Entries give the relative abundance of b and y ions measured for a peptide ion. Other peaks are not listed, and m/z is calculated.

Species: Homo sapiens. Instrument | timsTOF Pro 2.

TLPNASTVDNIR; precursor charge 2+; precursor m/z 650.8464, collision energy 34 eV
288.203; 44 = y2
517.273; 23 = y4
616.341; 23 = y5
717.389; 21 = y6
804.421; 100 = y7
875.458; 44 = y8
989.501; 90 = y9
1086.554; 23 = y10

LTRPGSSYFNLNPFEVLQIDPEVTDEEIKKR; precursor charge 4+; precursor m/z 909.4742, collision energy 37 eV
371.240; 38 = b3
505.259; 13 = b9^2
562.280; 28 = b10^2
612.346; 15 = b6
618.822; 100 = b11^2
672.362; 55 = y11^2
673.436; 8 = y5
675.844; 51 = b12^2
699.378; 9 = b7
724.370; 29 = b13^2
729.875; 14 = y12^2
786.417; 23 = y13^2
797.904; 6 = b14^2
850.447; 50 = y14^2
862.426; 43 = b15^2
862.442; 39 = b8
906.989; 26 = y15^2
911.960; 36 = b16^2
956.523; 18 = y16^2
968.502; 27 = b17^2
1009.510; 14 = b9
1018.553; 29 = y8
1021.044; 57 = y17^2
1032.531; 39 = b18^2
1089.073; 14 = b19^2
1094.578; 35 = y18^2
1117.621; 7 = y9
1123.553; 17 = b10
1143.105; 39 = y19^2
1146.587; 6 = b20^2
1200.126; 43 = y20^2
1236.637; 6 = b11
1246.664; 7 = y10
1313.690; 16 = y22^2
1343.717; 23 = y11
1350.680; 30 = b12
1458.743; 7 = y12
1699.886; 16 = y14

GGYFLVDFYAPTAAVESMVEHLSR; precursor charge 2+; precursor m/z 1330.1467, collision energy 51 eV
1133.530; 35 = b10
1331.631; 100 = b12
1473.705; 16 = b14
1526.763; 33 = y14
1572.773; 16 = b15
1597.800; 17 = y15

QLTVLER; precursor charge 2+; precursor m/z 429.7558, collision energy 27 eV
242.150; 87 = b2
304.162; 100 = y2
417.246; 31 = y3
516.314; 88 = y4
617.362; 81 = y5

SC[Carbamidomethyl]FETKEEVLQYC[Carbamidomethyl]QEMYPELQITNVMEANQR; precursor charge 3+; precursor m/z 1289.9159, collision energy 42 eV
303.178; 48 = y2
417.220; 44 = y3
488.258; 28 = y4
617.300; 19 = y5
748.341; 22 = y6
821.914; 100 = y14^2
961.452; 19 = y8
968.966; 43 = y16^2
1033.488; 41 = y17^2
1062.500; 43 = y9
1113.463; 41 = b17^2
1161.989; 93 = b18^2
1177.532; 22 = y19^2
1226.511; 46 = b19^2
1403.624; 19 = b22^2
1429.170; 52 = y23^2
1454.148; 20 = b23^2
1560.704; 41 = b25^2
1642.822; 56 = y14
1672.783; 46 = y27^2
1674.714; 19 = b13
1690.745; 20 = b27^2

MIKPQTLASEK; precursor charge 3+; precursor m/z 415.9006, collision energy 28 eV
363.187; 37 = y3
434.225; 96 = y4
437.237; 34 = y8^2
501.285; 100 = y9^2
547.309; 19 = y5
648.356; 47 = y6
776.415; 75 = y7
873.468; 53 = y8
1001.563; 21 = y9

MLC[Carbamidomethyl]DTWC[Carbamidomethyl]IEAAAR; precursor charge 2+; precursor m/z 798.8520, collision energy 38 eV
245.132; 39 = b2
246.156; 40 = y2
317.193; 62 = y3
388.230; 40 = y4
405.162; 46 = b3
517.273; 75 = y5
520.189; 35 = b4
621.237; 7 = b5
630.357; 100 = y6
790.388; 96 = y7
967.347; 7 = b7
976.467; 40 = y8
1077.515; 38 = y9
1192.542; 32 = y10
1352.572; 16 = y11
1465.656; 7 = y12